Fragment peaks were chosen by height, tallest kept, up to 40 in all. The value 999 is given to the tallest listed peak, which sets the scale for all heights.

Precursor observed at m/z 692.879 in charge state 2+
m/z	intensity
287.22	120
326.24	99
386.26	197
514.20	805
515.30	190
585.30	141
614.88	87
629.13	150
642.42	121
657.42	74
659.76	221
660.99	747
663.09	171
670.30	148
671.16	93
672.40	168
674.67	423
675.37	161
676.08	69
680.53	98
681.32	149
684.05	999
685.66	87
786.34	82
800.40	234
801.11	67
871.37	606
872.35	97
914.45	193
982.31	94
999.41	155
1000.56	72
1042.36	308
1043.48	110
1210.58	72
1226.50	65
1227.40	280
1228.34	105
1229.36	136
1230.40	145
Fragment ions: y(8) at 800.40 | y(9) at 871.37 | y(10) at 999.41 | b(1) at 287.22 | b(2) at 386.26 | b(3) at 514.20 | b(4) at 585.30 | b(5) at 642.42 | b(7) at 786.34 | b(8) at 914.45 | b(9) at 1042.36 | b(11) at 1210.58 | y(3)-17 at 326.24 | b(6)-18 at 681.32 | prec-18^2 at 684.05 | b(3) isotope at 515.30 | y(9) isotope at 872.35 | y(10) isotope at 1000.56 | b(9) isotope at 1043.48
Possible identities:
#1 (+229.16)-GVQAGGSQQPAR	secure
PTMs: a TMT 6/10/11-plex tag on the N-terminus | Chemical formula: C54[13C]4H98N19[15N]O19 | Theoretical neutral mass: 1383.7422 Da | Explained intensity: 57% | Bonds covered: 9 of 11 | Protein match: Ras and Rab interactor 1 (Rin1, Q921Q7) | Taxon: Mus musculus

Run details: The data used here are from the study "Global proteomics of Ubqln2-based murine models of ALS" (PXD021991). The study's record names Homo sapiens and Mus musculus. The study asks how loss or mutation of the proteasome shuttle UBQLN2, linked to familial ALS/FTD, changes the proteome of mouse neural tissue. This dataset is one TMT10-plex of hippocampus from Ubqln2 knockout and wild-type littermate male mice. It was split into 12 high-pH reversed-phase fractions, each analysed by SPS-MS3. Recorded for this sample: material: hippocampus; tmt channels: Ubqln2 knockout and wild type littermates mixed; method: TMT10-plex SPS-MS3, Orbitrap Fusion; fraction: 10. Enzyme: trypsin. Note that fragmentation was by CID. MS2 resolution: low (0.5 m/z tolerance).